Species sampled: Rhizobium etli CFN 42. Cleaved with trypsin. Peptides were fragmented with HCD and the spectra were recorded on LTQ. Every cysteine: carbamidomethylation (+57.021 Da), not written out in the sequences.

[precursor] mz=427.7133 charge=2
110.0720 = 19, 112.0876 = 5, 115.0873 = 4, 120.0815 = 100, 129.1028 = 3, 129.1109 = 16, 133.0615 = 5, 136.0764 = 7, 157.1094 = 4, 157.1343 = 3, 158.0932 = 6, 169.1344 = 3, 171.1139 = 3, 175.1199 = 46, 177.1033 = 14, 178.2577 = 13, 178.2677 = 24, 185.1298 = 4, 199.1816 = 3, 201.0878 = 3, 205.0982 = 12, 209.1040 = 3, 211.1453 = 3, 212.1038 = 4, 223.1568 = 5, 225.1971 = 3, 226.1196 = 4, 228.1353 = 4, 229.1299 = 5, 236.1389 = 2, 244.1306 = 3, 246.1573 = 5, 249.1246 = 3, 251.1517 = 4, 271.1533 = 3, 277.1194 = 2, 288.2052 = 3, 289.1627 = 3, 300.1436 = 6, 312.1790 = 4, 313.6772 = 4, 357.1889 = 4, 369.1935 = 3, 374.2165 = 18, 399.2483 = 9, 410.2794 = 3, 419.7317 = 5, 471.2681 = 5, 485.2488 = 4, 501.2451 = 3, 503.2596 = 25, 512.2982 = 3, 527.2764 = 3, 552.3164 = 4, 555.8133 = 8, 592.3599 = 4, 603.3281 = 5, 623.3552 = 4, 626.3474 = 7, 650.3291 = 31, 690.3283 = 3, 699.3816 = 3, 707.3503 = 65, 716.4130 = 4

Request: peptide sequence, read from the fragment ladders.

Precursor: m/z 427.7133; charge: 2+; neutral mass: 853.412 Da.

Beginning at water plus a proton (19.018), read the y ions from the C-terminus:
y1 175.1199: +156.1021 = R
y2 246.1573: +71.0374 = A
y3 374.2165: +128.0592 = Q
y4 503.2596: +129.0431 = E
y5 650.3291: +147.0695 = F
y6 707.3503: +57.0212 = G
Taking the last y ion from MH+ leaves 147.07 = F

The peptide FGFEQAR is the match, with a theoretical mass of 853.408 Da.

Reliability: 0.99
Annotated peaks:
- 112.09: imm. R-NH3
- 120.08: imm. F
- 157.11: y1-H2O
- 158.09: y1-NH3
- 175.12: y1
- 177.10: a2
- 205.10: b2
- 229.13: y2-NH3
- 246.16: y2
- 249.12: internal FE-CO
- 277.12: internal FE
- 357.19: y3-NH3
- 374.22: y3
- 485.25: y4-H2O
- 503.26: y4
- 650.33: y5
- 690.33: y6-NH3
- 707.35: y6